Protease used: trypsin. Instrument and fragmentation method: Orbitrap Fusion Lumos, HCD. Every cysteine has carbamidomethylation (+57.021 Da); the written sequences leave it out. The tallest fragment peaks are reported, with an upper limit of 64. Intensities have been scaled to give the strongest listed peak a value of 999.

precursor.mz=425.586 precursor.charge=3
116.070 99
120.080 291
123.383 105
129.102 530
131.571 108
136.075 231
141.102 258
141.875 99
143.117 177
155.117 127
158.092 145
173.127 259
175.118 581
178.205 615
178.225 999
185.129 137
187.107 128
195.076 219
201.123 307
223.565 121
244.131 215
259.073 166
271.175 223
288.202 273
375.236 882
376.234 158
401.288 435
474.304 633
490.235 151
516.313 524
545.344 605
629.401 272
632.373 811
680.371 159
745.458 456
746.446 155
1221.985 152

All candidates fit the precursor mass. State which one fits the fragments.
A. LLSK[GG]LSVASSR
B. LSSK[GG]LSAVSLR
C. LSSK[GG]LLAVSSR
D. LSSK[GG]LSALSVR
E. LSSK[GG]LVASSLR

The peptide is LSSK[GG]LSAVSLR (B). Totals of matched b and y ions: 1 for A, 8 for B, 4 for C, 6 for D and 6 for E.

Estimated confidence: 99%
Annotation:
- 158.092: y1-17
- 173.127: a2
- 175.118: y1
- 187.107: int VS
- 201.123: b2
- 271.175: y2-17
- 288.202: y2
- 375.236: y3
- 474.304: y4
- 545.344: y5
- 632.373: y6
- 745.458: y7